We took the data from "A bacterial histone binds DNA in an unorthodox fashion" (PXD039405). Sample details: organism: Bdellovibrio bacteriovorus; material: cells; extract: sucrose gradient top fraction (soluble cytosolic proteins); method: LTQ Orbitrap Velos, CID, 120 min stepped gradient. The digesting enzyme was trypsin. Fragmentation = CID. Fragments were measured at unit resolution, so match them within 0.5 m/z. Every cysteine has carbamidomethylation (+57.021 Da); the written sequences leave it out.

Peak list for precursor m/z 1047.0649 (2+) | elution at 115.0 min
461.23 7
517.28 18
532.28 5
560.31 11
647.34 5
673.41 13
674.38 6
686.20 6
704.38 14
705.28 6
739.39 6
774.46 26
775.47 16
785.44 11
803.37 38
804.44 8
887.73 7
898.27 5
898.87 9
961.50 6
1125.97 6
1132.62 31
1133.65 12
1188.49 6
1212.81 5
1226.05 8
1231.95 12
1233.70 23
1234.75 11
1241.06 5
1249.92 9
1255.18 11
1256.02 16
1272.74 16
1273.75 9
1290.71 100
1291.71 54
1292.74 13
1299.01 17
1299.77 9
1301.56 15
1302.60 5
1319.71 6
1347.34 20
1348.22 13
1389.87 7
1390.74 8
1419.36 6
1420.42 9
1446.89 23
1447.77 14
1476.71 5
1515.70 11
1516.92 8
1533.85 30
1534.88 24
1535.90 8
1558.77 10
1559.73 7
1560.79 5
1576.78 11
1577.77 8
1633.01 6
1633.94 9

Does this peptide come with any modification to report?
Yes. The peptide carries the following: oxidation on M3.

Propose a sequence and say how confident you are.
VDM[Oxidation]VVSGVGTSGTITGVGTVLK
Certainty: near certain, 99%

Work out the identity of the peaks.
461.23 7 b4
517.28 18 y5
532.28 5 a5
560.31 11 b5
647.34 5 b6
673.41 13 y7
674.38 6 y7 M+1
686.20 6 ?
704.38 14 b7
705.28 6 b7 M+1
739.39 6 ?
774.46 26 y8
775.47 16 y8 M+1
785.44 11 b8-H2O
803.37 38 b8
804.44 8 b8 M+1
887.73 7 y9
898.27 5 ?
898.87 9 ?
961.50 6 b10
1125.97 6 ?
1132.62 31 y12
1133.65 12 y12 M+1
1188.49 6 b13-H2O
1212.81 5 ?
1226.05 8 ?
1231.95 12 ?
1233.70 23 y13
1234.75 11 y13 M+1
1241.06 5 ?
1249.92 9 ?
1255.18 11 ?
1256.02 16 ?
1272.74 16 y14-H2O
1273.75 9 y14-H2O M+1
1290.71 100 y14
1291.71 54 y14 M+1
1292.74 13 ?
1299.01 17 ?
1299.77 9 ?
1301.56 15 b14-H2O
1302.60 5 b14-H2O M+1
1319.71 6 b14
1347.34 20 ?
1348.22 13 ?
1389.87 7 y15
1390.74 8 ?
1419.36 6 ?
1420.42 9 ?
1446.89 23 y16
1447.77 14 y16 M+1
1476.71 5 ?
1515.70 11 ?
1516.92 8 ?
1533.85 30 y17
1534.88 24 y17 M+1
1535.90 8 ?
1558.77 10 b17-H2O
1559.73 7 b17-H2O M+1
1560.79 5 ?
1576.78 11 b17
1577.77 8 b17 M+1
1633.01 6 y18
1633.94 9 b18

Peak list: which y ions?
y5, y7, y8, y9, y12, y13, y14, y15, y16, y17 and y18.

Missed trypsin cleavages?
The peptide contains none.

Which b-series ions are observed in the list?
b4, b5, b6, b7, b8, b10, b14, b17 and b18.